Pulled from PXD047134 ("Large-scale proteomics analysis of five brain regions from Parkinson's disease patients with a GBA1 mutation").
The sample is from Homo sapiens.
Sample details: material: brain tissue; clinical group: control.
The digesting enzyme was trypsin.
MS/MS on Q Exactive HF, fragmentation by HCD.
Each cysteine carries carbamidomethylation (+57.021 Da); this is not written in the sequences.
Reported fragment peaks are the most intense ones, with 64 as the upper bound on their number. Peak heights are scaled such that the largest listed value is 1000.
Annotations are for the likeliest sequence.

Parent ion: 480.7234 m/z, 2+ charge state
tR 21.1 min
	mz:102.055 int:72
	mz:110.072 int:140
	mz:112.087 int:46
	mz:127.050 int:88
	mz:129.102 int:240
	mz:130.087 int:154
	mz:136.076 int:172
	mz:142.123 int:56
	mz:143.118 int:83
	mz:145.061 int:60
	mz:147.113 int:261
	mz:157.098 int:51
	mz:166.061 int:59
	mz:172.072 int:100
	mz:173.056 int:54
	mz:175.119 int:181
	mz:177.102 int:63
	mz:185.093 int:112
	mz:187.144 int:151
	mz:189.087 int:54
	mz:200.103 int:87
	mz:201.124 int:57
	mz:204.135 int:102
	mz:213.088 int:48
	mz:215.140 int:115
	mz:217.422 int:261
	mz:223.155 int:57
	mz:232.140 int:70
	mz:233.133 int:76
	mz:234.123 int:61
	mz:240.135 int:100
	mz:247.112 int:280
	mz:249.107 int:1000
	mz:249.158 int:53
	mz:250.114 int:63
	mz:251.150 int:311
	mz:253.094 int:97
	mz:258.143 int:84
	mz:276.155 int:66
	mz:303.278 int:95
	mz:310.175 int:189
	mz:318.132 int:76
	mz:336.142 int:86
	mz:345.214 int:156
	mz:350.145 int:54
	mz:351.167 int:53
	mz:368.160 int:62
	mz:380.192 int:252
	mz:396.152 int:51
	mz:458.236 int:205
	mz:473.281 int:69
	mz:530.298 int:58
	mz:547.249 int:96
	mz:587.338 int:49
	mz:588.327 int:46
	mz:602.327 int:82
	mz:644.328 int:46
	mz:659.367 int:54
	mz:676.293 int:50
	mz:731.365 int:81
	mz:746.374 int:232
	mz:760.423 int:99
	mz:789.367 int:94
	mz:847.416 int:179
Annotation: E immonium (102.055), R-NH3 immonium (112.087), b2 (172.072), y1 (175.119), y4 (547.249), y5 (676.293), y6 (789.367)
Candidate: GNLEEENR
Est. probability: 0.90
Molecular formula: C37H61N13O17; Calculated mass: 959.4308 Da; Explained intensity: 8%; Source protein: Girdin (CCDC88A, Q3V6T2); Location: 1318-1325; Taxon: Homo sapiens; Order taken from the database: G1-N2, E5-N7